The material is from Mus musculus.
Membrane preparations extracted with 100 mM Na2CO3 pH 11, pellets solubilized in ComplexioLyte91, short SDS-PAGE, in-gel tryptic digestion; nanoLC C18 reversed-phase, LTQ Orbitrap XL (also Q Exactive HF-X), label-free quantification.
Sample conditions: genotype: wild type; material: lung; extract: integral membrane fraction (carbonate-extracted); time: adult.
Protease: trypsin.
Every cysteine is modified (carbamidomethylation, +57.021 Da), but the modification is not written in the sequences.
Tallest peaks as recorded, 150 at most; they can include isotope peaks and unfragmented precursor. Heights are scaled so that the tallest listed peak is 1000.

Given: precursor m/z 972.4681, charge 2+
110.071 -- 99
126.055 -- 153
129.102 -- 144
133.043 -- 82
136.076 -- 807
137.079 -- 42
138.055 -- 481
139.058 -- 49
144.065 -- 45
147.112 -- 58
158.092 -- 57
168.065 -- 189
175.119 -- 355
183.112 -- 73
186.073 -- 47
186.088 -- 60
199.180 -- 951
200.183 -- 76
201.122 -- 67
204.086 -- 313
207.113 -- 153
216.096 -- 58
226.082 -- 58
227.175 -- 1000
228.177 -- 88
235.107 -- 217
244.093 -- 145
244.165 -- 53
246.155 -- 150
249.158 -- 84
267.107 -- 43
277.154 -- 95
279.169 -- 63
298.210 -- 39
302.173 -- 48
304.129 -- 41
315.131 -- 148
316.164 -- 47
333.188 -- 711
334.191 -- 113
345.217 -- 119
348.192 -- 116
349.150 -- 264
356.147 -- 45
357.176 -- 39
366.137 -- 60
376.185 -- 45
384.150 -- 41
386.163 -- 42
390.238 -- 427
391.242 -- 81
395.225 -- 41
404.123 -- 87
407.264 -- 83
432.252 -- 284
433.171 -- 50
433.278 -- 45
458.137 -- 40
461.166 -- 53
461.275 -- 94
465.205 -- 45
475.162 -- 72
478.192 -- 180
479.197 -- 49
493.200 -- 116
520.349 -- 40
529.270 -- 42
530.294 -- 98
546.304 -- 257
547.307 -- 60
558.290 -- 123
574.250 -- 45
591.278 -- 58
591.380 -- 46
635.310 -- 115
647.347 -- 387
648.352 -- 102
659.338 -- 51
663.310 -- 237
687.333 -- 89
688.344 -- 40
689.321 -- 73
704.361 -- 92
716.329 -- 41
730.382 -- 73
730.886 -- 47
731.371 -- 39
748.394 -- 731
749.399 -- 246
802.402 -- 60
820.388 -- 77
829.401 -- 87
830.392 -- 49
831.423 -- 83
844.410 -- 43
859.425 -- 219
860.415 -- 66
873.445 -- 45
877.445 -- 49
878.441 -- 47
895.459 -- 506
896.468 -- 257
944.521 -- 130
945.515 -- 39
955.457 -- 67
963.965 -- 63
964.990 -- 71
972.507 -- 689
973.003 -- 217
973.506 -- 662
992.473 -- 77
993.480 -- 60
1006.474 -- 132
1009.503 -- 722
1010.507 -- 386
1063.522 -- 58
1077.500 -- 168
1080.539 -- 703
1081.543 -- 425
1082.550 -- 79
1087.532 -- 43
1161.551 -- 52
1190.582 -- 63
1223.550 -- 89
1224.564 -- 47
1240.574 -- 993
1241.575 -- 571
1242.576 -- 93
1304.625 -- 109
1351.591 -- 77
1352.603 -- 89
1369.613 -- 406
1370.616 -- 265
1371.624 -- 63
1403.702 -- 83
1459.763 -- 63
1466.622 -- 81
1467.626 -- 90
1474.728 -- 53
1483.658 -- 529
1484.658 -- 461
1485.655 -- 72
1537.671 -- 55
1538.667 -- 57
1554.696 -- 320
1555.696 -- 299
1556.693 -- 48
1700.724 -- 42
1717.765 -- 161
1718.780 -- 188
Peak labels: 175.12 y1; 246.16 y2; 333.19 y3; 432.25 y4; 546.30 y5; 647.35 y6; 748.39 y7; 895.46 y8; 1009.50 y9; 1080.54 y10; 1240.57 y11; 1369.61 y12; 1483.66 y13; 1554.70 y14; 1717.77 y15; 227.18 b2; 390.24 b3; 461.28 b4; 704.36 b6; 158.09 y1-NH3; 316.16 y3-NH3; 529.27 y5-NH3; 730.38 y7-H2O; 731.37 y7-NH3; 877.45 y8-H2O; 992.47 y9-NH3; 1063.52 y10-NH3; 1223.55 y11-NH3; 1466.62 y13-NH3; 1537.67 y14-NH3; 1700.72 y15-NH3; 558.29 b5-NH3; 687.33 b6-NH3; 199.18 a2; 433.28 a4; 186.09 internal AN; 207.11 internal YA-CO; 216.10 internal TN; 226.08 internal NE-H2O; 235.11 internal YA; 244.09 internal NE; 249.16 internal IY-CO; 277.15 internal IY; 315.13 internal ANE; 348.19 internal IYA; 349.15 internal YAN; 404.12 internal NEC; 475.16 internal ANEC; 478.19 internal YANE; 133.04 imm(C(cam)); 136.08 imm(Y); 137.08 imm(Y) isotope; 200.18 a2 isotope; 228.18 b2 isotope; 334.19 y3 isotope; 391.24 b3 isotope; 479.20 internal YANE isotope; 547.31 y5 isotope; 648.35 y6 isotope; 749.40 y7 isotope; 878.44 y8-H2O isotope; 896.47 y8 isotope; 993.48 y9-NH3 isotope; 1010.51 y9 isotope; 1081.54 y10 isotope; 1082.55 y10 2nd isotope; 1241.58 y11 isotope; 1242.58 y11 2nd isotope; 1370.62 y12 isotope; 1371.62 y12 2nd isotope; 1467.63 y13-NH3 isotope; 1484.66 y13 isotope; 1485.66 y13 2nd isotope; 1538.67 y14-NH3 isotope; 1555.70 y14 isotope; 1556.69 y14 2nd isotope; 1718.78 y15 isotope
Candidate: LIYANECANFTTNVSAR
Confidence: 99%
Modified residues: only the fixed ones
Calculated mass: 1942.9207 Da
Precursor mass error: +0.5 ppm
From protein: Ankyrin-1 (Ank1, Q02357)
Taxon: Mus musculus